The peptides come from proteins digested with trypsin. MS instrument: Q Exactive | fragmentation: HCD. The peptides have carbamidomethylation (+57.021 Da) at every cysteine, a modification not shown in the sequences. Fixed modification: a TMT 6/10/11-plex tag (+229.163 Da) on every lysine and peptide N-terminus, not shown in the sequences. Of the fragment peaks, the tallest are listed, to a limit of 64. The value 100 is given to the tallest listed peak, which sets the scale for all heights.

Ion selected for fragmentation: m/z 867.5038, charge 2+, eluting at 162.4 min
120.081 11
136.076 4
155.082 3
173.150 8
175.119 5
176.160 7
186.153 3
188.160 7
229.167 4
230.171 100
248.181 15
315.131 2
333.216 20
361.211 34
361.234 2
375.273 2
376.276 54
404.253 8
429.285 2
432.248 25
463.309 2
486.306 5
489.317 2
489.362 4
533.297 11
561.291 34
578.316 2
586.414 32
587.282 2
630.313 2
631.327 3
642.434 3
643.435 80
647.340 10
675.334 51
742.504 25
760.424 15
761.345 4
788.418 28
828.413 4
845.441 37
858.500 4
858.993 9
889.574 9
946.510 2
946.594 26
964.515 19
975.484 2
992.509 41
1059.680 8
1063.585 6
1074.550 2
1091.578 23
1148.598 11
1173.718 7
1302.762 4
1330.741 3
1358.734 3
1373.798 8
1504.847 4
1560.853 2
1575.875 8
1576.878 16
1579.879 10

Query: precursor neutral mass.
With 1.00728 as the proton mass, (m/z − 1.00728) × 2 = 1732.993 Da.

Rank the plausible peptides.
MAENLGFVGPLK, 99%

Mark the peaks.
y_1 376.276
y_2 489.362
y_3 586.414
y_4 643.435
y_5 742.504
y_6 889.574
y_7 946.594
y_8 1059.680
y_9 1173.718
y_10 1302.762
y_11 1373.798
b_1 361.211
b_2 432.248
b_3 561.291
b_4 675.334
b_5 788.418
b_6 845.441
b_7 992.509
b_8 1091.578
b_9 1148.598
b_11 1358.734
b_6-NH3 828.413
b_7-NH3 975.484
b_8-NH3 1074.550
a_1 333.216
a_2 404.253
a_3 533.297
a_4 647.340
a_5 760.424
a_7 964.515
a_8 1063.585
a_11 1330.741
p-H2O 2+ 858.500
p-NH3 2+ 858.993
int GP 155.082
int AEN 315.131
imm F 120.081
cleaved tag 230.171